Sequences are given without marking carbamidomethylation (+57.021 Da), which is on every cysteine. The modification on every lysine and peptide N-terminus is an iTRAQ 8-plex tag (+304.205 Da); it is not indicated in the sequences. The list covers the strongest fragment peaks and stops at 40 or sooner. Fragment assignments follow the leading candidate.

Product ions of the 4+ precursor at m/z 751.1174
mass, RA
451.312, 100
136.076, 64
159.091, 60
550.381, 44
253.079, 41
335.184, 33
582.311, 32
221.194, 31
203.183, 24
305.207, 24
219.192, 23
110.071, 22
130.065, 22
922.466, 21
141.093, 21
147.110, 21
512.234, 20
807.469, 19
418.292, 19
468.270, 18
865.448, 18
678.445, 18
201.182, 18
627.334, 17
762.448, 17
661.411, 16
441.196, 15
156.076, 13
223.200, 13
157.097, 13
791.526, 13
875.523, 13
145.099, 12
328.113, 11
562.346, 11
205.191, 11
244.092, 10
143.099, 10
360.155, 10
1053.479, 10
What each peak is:
  451.312 y1 +K
  550.381 y2 +V
  678.445 y3 +Q
  791.526 y4 +L
  468.270 b1 +Y
  582.311 b3 +GG
  865.448 b5 +PW
  922.466 b6 +G
  661.411 y3-17
  244.092 int(NE)
  136.076 immonium Y
  159.091 immonium W
Candidate peptides:
1) YGGPWGMNEDYATDYWLQVK (90%)
PTMs: only the fixed ones
Elemental formula: C125[13C]14H197N31[15N]2O39S
Error: -5.7 ppm
Intensity explained: 45%
Bonds covered: 8 of 19
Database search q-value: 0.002
Organism: Penaeus vannamei
Order not fixed by the main ion series: P4-W5, M7-W16

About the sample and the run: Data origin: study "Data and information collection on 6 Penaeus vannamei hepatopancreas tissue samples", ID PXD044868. Organism of origin: Penaeus vannamei. Sample conditions: material: hepatopancreas; treatment: white spot syndrome virus infection; time: 12 h post infection. Protein digestion was performed with trypsin. Instrument used: Q Exactive HF.